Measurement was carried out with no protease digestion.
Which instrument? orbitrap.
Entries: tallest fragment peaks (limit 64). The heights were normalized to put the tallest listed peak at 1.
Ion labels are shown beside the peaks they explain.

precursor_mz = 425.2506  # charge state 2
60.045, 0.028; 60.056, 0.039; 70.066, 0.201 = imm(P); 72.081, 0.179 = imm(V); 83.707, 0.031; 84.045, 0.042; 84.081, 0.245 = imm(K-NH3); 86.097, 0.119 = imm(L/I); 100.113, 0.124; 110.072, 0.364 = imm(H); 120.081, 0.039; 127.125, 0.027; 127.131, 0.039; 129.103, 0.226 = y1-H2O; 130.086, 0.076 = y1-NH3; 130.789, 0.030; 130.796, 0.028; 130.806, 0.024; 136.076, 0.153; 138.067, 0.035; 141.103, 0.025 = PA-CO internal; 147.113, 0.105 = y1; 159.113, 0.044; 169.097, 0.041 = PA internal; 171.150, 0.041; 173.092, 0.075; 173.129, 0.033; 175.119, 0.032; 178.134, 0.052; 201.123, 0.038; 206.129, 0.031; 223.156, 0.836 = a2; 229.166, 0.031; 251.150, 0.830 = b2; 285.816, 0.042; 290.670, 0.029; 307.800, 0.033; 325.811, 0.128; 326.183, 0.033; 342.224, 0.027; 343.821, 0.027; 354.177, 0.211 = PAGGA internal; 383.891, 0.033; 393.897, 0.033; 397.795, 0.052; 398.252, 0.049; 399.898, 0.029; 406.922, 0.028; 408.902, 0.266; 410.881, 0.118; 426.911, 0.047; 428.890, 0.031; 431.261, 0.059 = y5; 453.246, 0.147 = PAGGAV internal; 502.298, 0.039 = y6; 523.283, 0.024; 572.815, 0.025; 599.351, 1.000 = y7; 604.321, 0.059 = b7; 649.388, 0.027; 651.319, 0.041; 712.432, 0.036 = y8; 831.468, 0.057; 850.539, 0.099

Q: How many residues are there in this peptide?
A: It has 9 residues.

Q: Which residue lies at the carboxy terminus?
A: Lysine [K].

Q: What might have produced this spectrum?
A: HLPAGGAVK (prob. 99%)

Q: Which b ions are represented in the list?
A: b2 and b7.

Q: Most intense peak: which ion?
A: m/z 599.351 is identified as y7, representing the last 7 residues (PAGGAVK), charge 1+.

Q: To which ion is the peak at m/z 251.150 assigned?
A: The ion b2 gives the peak at m/z 251.150; it corresponds to the first 2 residues (HL), charge 1+.

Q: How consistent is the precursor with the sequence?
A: The calculated m/z equals 425.2507; accordingly, the error equals -0.2 ppm.